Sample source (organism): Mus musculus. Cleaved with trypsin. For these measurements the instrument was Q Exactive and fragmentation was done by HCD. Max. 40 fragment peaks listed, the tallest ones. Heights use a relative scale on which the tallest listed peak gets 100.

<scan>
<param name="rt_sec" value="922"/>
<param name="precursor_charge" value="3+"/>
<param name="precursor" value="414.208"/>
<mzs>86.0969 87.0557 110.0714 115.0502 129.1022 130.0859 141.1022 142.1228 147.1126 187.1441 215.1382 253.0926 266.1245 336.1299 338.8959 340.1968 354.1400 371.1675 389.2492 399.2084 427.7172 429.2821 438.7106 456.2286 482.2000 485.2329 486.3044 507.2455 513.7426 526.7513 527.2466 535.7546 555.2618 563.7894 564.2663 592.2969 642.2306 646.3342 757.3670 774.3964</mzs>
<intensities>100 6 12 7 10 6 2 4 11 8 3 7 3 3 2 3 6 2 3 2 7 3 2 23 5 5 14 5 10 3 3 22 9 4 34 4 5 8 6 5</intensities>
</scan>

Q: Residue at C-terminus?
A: It is lysine (K).

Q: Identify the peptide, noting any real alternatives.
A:
  ITDHQC(cam)PK(gg)K, 99%

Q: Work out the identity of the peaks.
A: 86.0969 = L/I immonium | 110.0714 = H immonium | 129.1022 = y1-H2O | 130.0859 = y1-NH3 | 147.1126 = y1 | 187.1441 = a2 | 215.1382 = b2 | 253.0926 = internal-DH | 266.1245 = internal-HQ | 336.1299 = internal-TDH-H2O | 340.1968 = internal-PK(gg) | 354.1400 = internal-TDH | 389.2492 = y2 | 456.2286 = y6²⁺ | 482.2000 = internal-TDHQ | 486.3044 = y3 | 513.7426 = y7²⁺ | 555.2618 = y8-H2O²⁺ | 564.2663 = y8²⁺ | 646.3342 = y4 | 757.3670 = y5-NH3 | 774.3964 = y5

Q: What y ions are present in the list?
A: y1, y2, y3, y4, y5, y6, y7 and y8.